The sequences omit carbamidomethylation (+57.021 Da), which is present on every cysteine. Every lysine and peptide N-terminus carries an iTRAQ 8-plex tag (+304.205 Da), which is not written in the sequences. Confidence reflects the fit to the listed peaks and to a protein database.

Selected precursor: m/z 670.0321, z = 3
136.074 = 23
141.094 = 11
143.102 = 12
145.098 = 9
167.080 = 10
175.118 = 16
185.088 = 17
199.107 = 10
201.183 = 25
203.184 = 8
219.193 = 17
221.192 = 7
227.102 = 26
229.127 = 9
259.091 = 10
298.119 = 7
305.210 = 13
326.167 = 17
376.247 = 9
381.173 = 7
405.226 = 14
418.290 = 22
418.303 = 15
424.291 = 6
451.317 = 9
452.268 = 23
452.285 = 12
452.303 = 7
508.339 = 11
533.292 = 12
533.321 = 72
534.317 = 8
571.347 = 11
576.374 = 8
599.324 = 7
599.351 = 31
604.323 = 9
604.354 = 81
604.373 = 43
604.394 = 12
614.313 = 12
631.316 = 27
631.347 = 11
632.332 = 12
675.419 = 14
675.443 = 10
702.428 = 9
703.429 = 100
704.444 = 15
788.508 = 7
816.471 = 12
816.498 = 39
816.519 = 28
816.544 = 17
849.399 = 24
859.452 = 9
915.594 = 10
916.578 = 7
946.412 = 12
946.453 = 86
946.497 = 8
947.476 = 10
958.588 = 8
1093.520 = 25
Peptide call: LDAVLVFPSMPEVMR, 0.99
Modified residues: only the fixed ones; Molecular formula: C84[13C]7H150N21[15N]O24S2; Calculated monoisotopic mass: 2007.0840 Da; Intensity explained: 46%; Bonds covered: 11 of 14; Residues whose order the peaks leave open: S9-M10, P11-E12, V13-M14
What each peak is: 175.118 [y1] | 199.107 [int PE-CO] | 227.102 [int PE] | 405.226 [y3] | 418.303 [b1] | 533.321 [b2] | 576.374 [a3] | 604.354 [b3] | 631.316 [y5] | 703.429 [b4] | 816.519 [b5] | 849.399 [y7] | 915.594 [b6] | 946.453 [y8] | 1093.520 [y9]

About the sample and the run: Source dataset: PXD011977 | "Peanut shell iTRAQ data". Organism of origin: Arachis hypogaea. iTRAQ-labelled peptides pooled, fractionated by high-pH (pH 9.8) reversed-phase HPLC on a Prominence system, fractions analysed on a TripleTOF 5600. Experimental condition: run type: fraction series; material: shell; extract: high-pH reversed-phase peptide fraction; itraq channels: mixed treatment conditions. Enzymatic digestion was performed using trypsin. Tandem mass spectra were obtained on TripleTOF 5600.